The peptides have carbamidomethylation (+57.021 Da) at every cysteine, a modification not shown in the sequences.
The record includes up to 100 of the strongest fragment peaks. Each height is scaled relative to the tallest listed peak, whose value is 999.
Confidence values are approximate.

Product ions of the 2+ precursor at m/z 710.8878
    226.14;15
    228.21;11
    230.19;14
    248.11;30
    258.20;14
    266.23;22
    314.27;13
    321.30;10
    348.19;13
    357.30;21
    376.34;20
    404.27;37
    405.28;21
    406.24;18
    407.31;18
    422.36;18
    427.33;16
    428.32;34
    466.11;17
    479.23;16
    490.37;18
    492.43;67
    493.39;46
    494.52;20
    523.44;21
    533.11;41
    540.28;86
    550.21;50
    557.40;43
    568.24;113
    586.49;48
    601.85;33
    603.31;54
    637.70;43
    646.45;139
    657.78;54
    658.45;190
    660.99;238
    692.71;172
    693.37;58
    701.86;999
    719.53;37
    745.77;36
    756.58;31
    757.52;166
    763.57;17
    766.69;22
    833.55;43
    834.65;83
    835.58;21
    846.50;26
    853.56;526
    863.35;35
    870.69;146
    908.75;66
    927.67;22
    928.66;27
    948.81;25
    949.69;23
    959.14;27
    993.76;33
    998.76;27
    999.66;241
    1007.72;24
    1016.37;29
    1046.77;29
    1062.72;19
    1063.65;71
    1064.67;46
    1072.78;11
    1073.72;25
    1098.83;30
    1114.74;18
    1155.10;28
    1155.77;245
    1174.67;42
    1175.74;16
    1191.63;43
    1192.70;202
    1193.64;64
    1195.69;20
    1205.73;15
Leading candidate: EK[+8.0142]GVEIVTEAMAK[+8.0142]
Reliability: very strong, 99%
Modified residues: a heavy SILAC label on K2 and a heavy SILAC label on K13
Formula: C48[13C]12H105N11[15N]4O21S
Monoisotopic mass: 1419.7614 Da
Mass error: -0.3 ppm
Explained intensity: 56%
Backbone bonds with an ion: 10 of 12
Measured neutral mass: 1419.761 Da
Residues whose order the peaks leave open: E1-K2, A12-K13
Identified fragments: 266.23 [b2], 357.30 [y3], 404.27 [b4-18], 428.32 [y4], 523.44 [a5], 540.28 [y5-17], 557.40 [y5], 646.45 [b6-18 or y12(2+)], 658.45 [y6], 701.86 [precursor-18(2+)], 757.52 [y7], 763.57 [b7], 846.50 [b8-18], 853.56 [y8-17], 870.69 [y8], 993.76 [b9], 999.66 [y9], 1046.77 [b10-18], 1064.67 [b10], 1098.83 [y10], 1155.77 [y11], 1195.69 [b11]

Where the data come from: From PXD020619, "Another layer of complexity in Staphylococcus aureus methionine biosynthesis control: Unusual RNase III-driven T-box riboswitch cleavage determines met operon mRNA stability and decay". Material from Staphylococcus aureus subsp. aureus str. Newman was analysed. Sample details: strain: Newman; material: cells; medium: chemically defined medium without methionine; treatment: methionine addition after methionine deprivation; dose: 10 mM methionine. The protease here was trypsin. Fragment m/z values are accurate only to about 0.5.